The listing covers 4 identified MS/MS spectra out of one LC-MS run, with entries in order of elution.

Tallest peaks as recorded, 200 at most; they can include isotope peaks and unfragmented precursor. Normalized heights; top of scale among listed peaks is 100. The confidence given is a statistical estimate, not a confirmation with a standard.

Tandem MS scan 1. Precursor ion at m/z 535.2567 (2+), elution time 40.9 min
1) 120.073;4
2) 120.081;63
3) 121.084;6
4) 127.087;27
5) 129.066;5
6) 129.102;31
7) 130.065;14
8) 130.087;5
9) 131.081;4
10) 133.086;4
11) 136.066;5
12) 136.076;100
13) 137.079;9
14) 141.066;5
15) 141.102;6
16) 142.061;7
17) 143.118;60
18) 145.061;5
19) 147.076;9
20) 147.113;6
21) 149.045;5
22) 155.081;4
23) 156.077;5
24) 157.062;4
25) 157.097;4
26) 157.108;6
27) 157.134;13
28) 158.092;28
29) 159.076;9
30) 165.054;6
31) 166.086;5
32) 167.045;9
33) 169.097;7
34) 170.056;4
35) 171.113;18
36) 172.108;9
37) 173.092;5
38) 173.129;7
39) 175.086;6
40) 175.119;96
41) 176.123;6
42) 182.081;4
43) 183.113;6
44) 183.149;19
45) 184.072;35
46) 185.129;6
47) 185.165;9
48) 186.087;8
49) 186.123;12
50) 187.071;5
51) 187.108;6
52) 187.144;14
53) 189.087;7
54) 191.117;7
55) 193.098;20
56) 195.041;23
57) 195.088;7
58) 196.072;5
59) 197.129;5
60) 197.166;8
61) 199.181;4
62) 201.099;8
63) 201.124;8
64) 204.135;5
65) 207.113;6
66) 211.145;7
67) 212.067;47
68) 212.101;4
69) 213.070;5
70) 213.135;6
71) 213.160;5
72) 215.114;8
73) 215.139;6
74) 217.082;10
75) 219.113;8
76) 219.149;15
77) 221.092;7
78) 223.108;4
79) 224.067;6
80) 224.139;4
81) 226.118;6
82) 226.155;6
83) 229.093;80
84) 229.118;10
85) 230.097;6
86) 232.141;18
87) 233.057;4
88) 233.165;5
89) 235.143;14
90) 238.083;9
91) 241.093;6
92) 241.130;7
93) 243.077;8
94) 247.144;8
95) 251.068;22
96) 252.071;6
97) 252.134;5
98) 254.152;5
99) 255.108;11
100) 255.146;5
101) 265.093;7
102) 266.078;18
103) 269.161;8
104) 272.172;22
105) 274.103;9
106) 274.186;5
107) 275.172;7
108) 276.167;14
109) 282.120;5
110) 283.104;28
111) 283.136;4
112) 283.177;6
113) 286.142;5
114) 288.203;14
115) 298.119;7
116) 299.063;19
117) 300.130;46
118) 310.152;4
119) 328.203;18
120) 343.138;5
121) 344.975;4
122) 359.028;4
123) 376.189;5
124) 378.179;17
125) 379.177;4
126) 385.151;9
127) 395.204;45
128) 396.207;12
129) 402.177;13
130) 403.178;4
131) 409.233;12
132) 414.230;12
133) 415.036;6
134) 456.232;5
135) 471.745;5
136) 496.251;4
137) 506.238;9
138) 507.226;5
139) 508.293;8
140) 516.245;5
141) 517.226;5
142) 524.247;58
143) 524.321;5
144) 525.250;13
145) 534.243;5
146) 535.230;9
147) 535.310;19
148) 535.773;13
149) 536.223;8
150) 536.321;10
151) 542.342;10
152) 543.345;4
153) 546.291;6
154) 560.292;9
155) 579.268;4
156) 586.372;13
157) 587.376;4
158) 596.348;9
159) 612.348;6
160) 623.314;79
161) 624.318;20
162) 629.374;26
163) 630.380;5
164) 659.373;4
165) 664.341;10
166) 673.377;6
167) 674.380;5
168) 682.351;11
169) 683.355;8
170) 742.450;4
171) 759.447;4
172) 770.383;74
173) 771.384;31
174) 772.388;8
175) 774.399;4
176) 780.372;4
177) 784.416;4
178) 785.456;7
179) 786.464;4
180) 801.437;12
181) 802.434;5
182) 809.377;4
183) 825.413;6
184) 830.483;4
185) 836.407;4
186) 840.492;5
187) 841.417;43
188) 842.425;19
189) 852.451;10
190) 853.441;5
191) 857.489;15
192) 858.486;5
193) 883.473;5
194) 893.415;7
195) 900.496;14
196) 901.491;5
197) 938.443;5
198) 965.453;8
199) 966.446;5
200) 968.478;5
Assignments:
* 175.119 = y1+
* 232.141 = y2+
* 395.204 = y3+
* 524.247 = y4+
* 623.314 = y5+
* 770.383 = y6+
* 841.417 = y7+
* 229.093 = b2+
* 300.130 = b3+
* 157.108 = y1-H2O+
* 158.092 = y1-NH3+
* 215.114 = y2-NH3+
* 378.179 = y3-NH3+
* 506.238 = y4-H2O+
* 938.443 = y8-NH3+
* 212.067 = b2-NH3+
* 282.120 = b3-H2O+
* 283.104 = b3-NH3+
* 201.099 = a2+
* 186.087 = internal-NA
* 191.117 = internal-AF-CO
* 193.098 = internal-YG-CO
* 201.124 = internal-VE-CO
* 219.113 = internal-AF
* 219.149 = internal-FV-CO
* 221.092 = internal-YG
* 229.118 = internal-VE
* 247.144 = internal-FV
* 376.189 = internal-FVE
* 120.081 = F immonium
* 136.076 = Y immonium
* 121.084 = F immonium M+1
* 137.079 = Y immonium M+1
* 176.123 = y1+ M+1
* 213.070 = b2-NH3+ M+1
* 230.097 = b2+ M+1
* 396.207 = y3+ M+1
* 525.250 = y4+ M+1
* 624.318 = y5+ M+1
* 771.384 = y6+ M+1
* 772.388 = y6+ M+2
* 842.425 = y7+ M+1
What it could be: {"NNAFVEYGR": "99%"}
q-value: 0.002

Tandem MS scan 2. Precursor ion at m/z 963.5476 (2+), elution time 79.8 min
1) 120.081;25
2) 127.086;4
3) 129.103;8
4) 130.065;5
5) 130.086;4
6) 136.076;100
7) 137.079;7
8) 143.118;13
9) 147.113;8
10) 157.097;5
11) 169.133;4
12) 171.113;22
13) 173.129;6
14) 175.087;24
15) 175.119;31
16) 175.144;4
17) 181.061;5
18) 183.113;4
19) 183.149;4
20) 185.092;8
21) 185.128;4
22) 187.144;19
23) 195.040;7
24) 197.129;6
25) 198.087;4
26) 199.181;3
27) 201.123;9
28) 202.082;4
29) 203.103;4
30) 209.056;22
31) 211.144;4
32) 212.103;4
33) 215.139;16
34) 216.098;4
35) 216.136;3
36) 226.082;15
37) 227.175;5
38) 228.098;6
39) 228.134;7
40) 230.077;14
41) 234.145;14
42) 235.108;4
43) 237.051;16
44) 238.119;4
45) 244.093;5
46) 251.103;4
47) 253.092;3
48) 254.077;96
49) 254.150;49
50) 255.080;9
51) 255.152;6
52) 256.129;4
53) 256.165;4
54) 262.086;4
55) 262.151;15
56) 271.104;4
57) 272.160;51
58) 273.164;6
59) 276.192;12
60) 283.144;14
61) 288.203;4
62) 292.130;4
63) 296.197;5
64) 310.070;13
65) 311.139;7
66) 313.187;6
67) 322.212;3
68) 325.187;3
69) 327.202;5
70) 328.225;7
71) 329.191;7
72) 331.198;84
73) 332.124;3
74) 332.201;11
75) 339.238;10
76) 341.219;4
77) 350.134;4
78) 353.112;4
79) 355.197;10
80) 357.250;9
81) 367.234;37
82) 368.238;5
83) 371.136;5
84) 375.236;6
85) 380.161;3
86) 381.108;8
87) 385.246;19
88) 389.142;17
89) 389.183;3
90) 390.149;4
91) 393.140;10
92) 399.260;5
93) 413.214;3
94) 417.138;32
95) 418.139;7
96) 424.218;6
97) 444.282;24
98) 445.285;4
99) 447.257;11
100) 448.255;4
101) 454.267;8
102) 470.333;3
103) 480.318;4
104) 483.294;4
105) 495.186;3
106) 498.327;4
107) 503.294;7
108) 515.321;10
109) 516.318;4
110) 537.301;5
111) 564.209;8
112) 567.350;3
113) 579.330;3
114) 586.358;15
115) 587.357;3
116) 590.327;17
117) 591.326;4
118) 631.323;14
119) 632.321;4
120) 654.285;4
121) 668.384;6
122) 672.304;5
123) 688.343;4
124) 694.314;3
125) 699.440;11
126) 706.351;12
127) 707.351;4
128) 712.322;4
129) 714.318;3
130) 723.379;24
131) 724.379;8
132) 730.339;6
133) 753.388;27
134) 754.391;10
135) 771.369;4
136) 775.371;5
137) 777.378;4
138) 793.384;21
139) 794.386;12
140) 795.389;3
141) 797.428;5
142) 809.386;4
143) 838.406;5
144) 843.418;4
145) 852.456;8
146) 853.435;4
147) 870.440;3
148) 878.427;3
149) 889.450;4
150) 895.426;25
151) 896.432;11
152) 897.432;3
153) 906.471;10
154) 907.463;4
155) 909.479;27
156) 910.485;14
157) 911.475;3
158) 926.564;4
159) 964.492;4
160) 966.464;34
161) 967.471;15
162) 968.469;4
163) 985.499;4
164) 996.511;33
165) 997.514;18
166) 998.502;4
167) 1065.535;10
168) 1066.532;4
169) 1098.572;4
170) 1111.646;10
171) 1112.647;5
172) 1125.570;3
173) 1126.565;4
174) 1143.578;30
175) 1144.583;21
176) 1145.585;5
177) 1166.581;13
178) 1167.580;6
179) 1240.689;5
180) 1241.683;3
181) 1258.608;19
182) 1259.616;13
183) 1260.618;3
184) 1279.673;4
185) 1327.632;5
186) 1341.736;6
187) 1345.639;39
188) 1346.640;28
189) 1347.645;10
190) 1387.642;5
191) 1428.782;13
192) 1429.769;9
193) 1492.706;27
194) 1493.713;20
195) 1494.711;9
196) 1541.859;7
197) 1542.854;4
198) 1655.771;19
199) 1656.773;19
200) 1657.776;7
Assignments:
* 147.113 = y1+
* 234.145 = y2+
* 331.198 = y3+
* 444.282 = y4+
* 515.321 = y5+
* 586.358 = y6+
* 699.440 = y7+
* 926.564 = y9+
* 1111.646 = y11+
* 1240.689 = y12+
* 1341.736 = y13+
* 1428.782 = y14+
* 1541.859 = y15+
* 171.113 = b2+
* 272.160 = b3+
* 385.246 = b4+
* 498.327 = b5+
* 129.103 = y1-H2O+
* 130.086 = y1-NH3+
* 216.136 = y2-H2O+
* 313.187 = y3-H2O+
* 254.150 = b3-H2O+
* 367.234 = b4-H2O+
* 480.318 = b5-H2O+
* 567.350 = b6-H2O+
* 143.118 = a2+
* 357.250 = a4+
* 470.333 = a5+
* 256.165 = internal-LAA
* 328.225 = internal-TIL
* 341.219 = internal-NIL
* 413.214 = internal-GQNI
* 255.152 = b3-H2O+ M+1
* 273.164 = b3+ M+1
* 332.201 = y3+ M+1
* 368.238 = b4-H2O+ M+1
* 445.285 = y4+ M+1
* 587.357 = y6+ M+1
* 1112.647 = y11+ M+1
* 1241.683 = y12+ M+1
* 1542.854 = y15+ M+1
What it could be: {"AVTILSTEGQNILAALPSK": "99%"}
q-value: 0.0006

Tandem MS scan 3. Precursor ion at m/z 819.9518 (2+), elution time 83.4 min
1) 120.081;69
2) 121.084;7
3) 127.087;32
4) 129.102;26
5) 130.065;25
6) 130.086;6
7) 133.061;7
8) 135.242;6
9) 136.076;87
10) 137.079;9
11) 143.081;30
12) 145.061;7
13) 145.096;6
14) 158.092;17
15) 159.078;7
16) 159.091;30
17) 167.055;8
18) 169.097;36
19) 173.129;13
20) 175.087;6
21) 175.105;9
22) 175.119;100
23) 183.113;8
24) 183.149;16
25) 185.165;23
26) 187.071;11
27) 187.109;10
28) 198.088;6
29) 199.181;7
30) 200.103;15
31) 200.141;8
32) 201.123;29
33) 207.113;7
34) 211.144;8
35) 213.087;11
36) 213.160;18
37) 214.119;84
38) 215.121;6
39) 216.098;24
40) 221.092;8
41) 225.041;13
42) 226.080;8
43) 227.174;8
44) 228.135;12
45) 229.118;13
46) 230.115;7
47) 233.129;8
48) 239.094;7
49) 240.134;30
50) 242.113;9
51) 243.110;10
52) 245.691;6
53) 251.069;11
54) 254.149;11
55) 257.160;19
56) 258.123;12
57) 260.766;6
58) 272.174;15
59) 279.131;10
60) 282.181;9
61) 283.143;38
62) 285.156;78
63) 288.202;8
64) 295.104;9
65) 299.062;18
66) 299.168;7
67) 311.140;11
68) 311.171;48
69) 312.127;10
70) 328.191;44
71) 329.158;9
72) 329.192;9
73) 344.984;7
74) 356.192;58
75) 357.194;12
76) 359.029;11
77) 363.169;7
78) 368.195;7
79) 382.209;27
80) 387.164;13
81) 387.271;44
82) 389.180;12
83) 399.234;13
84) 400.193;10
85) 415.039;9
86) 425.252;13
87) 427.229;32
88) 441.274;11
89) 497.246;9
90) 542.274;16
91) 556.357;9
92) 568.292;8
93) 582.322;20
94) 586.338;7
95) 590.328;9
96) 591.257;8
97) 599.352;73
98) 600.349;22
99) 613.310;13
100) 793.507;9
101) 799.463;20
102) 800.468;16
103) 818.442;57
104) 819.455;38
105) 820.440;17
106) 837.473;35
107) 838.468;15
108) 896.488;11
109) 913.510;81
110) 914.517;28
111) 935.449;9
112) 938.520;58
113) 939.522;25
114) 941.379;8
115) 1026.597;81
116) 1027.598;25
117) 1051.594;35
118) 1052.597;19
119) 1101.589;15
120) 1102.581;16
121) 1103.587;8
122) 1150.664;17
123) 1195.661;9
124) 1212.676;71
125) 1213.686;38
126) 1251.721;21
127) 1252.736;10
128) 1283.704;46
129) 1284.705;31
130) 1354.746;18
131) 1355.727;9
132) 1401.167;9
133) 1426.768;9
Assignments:
* 175.119 = y1+
* 288.202 = y2+
* 387.271 = y3+
* 599.352 = y5+
* 799.463 = y7+
* 913.510 = y8+
* 1026.597 = y9+
* 1212.676 = y10+
* 1283.704 = y11+
* 1354.746 = y12+
* 143.081 = b2+
* 214.119 = b3+
* 285.156 = b4+
* 356.192 = b5+
* 427.229 = b6+
* 613.310 = b7+
* 158.092 = y1-NH3+
* 582.322 = y5-NH3+
* 896.488 = y8-NH3+
* 257.160 = a4+
* 399.234 = a6+
* 173.129 = internal-SI-CO
* 183.113 = internal-SI-H2O
* 183.149 = internal-IP-CO
* 185.165 = internal-VI-CO
* 200.141 = internal-LN-CO
* 201.123 = internal-SI
* 211.144 = internal-IP
* 213.087 = internal-PD
* 213.160 = internal-VI
* 228.135 = internal-LN
* 258.123 = internal-AW
* 329.158 = internal-AAW
* 159.091 = W immonium
* 215.121 = b3+ M+1
* 357.194 = b5+ M+1
* 800.468 = y7+ M+1
* 914.517 = y8+ M+1
* 1027.598 = y9+ M+1
* 1213.686 = y10+ M+1
* 1284.705 = y11+ M+1
What it could be: {"AAAAAAWLNSIPDVIR": "99%"}
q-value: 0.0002

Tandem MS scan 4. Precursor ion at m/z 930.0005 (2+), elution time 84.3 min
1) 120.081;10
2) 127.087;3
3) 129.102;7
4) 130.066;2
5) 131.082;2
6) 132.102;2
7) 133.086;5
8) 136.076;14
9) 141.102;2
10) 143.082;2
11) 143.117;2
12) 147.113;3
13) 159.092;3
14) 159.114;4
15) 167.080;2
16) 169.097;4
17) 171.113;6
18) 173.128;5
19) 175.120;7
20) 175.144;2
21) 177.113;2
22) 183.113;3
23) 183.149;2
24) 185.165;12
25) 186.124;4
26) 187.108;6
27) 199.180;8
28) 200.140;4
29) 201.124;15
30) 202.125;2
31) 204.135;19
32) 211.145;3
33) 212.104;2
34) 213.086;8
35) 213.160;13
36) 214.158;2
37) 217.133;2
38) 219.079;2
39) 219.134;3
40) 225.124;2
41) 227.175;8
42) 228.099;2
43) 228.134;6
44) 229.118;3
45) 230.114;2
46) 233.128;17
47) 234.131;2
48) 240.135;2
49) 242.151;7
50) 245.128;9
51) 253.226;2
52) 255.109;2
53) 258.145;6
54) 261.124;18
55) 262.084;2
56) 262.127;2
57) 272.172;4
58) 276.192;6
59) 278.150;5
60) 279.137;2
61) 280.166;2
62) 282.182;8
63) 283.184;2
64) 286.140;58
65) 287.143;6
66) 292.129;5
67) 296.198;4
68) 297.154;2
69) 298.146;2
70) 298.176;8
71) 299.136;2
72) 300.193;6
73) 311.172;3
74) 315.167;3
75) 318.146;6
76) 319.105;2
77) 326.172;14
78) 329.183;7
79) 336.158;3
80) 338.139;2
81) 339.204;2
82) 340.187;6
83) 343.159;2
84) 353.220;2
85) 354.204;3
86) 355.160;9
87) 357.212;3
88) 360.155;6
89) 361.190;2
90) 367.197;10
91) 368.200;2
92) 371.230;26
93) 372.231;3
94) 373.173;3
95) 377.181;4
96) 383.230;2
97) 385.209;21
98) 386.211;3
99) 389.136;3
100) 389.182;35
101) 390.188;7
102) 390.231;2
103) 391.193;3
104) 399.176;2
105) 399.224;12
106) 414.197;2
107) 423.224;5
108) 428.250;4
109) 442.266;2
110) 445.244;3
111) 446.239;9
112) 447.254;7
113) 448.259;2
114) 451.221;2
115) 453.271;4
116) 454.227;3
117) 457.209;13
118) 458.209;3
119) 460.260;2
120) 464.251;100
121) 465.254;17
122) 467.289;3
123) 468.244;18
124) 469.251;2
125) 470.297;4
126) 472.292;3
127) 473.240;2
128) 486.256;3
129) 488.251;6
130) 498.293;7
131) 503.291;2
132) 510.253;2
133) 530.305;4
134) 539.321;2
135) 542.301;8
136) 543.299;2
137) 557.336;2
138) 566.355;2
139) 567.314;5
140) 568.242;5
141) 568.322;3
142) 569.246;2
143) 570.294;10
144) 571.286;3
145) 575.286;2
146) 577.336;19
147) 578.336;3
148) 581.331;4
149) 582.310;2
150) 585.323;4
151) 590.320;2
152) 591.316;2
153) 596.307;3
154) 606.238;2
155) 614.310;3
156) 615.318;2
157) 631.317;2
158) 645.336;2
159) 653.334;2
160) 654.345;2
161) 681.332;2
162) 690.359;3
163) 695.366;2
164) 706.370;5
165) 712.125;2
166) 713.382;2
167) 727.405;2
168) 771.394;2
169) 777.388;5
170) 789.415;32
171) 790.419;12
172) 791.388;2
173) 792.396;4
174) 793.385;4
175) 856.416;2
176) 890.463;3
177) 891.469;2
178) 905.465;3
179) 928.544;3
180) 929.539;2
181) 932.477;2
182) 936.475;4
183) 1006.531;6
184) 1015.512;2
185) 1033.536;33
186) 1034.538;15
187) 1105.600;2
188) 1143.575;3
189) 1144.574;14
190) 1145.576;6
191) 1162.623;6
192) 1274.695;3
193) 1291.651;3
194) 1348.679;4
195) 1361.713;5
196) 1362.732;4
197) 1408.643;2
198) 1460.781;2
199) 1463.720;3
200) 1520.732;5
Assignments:
* 147.113 = y1+
* 204.135 = y2+
* 367.197 = y3+
* 464.251 = y4+
* 577.336 = y5+
* 789.415 = y7+
* 936.475 = y8+
* 1033.536 = y9+
* 1361.713 = y12+
* 1460.781 = y13+
* 171.113 = b2+
* 286.140 = b3+
* 399.224 = b4+
* 498.293 = b5+
* 585.323 = b6+
* 129.102 = y1-H2O+
* 186.124 = y2-H2O+
* 187.108 = y2-NH3+
* 446.239 = y4-H2O+
* 1143.575 = y10-H2O+
* 1144.574 = y10-NH3+
* 567.314 = b6-H2O+
* 143.117 = a2+
* 258.145 = a3+
* 371.230 = a4+
* 470.297 = a5+
* 173.128 = internal-SL-CO
* 183.113 = internal-SL-H2O
* 183.149 = internal-IP-CO
* 185.165 = internal-IV-CO
* 201.124 = internal-SL
* 211.145 = internal-IP
* 213.086 = internal-PD
* 213.160 = internal-IV
* 214.158 = internal-LQ-CO
* 217.133 = internal-PF-CO
* 229.118 = internal-DI
* 233.128 = internal-PY-CO
* 242.151 = internal-LQ
* 245.128 = internal-PF
* 261.124 = internal-PY
* 282.182 = internal-IVS-H2O
* 300.193 = internal-IVS
* 311.172 = internal-SLQ-H2O
* 318.146 = internal-PYG
* 326.172 = internal-PDI
* 329.183 = internal-SLQ
* 339.204 = internal-LQP
* 360.155 = internal-FPD
* 385.209 = internal-GDIV
* 423.224 = internal-PDIP
* 428.250 = internal-VSLQ
* 457.209 = internal-PFPD
* 473.240 = internal-FPDI
* 570.294 = internal-PFPDI
* 120.081 = F immonium
* 136.076 = Y immonium
* 202.125 = internal-SL M+1
* 234.131 = internal-PY-CO M+1
* 262.127 = internal-PY M+1
* 283.184 = internal-IVS-H2O M+1
* 287.143 = b3+ M+1
* 368.200 = y3+ M+1
* 372.231 = a4+ M+1
* 386.211 = internal-GDIV M+1
* 458.209 = internal-PFPD M+1
* 465.254 = y4+ M+1
* 568.322 = b6-H2O+ M+1
* 578.336 = y5+ M+1
* 790.419 = y7+ M+1
* 1034.538 = y9+ M+1
* 1145.576 = y10-NH3+ M+1
What it could be: {"IGDIVSLQPFPDIPYGK": "99%"}
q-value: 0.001

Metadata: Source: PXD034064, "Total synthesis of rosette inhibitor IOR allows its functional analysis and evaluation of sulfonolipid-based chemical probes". The protease here was trypsin.